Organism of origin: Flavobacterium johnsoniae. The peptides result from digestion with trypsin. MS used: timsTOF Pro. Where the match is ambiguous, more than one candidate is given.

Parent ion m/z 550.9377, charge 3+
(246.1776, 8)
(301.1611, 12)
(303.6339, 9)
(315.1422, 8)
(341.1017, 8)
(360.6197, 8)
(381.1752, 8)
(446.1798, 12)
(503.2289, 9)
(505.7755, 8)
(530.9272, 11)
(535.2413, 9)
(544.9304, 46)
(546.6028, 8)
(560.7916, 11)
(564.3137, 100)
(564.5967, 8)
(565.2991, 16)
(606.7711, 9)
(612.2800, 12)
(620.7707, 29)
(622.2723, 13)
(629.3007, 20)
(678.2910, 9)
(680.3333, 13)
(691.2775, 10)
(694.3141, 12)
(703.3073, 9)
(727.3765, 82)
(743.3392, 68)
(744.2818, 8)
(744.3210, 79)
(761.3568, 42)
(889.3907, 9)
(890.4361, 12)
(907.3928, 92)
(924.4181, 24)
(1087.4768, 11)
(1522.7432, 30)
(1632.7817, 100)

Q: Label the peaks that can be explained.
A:
246.1776 y2
381.1752 b6(2+)
503.2289 y8(2+)
535.2413 b8-H2O(2+)
544.9304 precursor-H2O(3+)
564.3137 y5
620.7707 b10-H2O(2+)
629.3007 b5-NH3
680.3333 y11(2+)
694.3141 b11-H2O(2+)
703.3073 b11(2+)
727.3765 y6
743.3392 b6-H2O
744.3210 b6-NH3
761.3568 b6
890.4361 y7
907.3928 b7-NH3
924.4181 b7
1087.4768 b8
1522.7432 y12

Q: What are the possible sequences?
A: QYRPTDYYGNFVK
Match confidence: 99%

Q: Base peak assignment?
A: What appears at m/z 564.3137 is y5, namely the last 5 residues (GNFVK), charge 1+.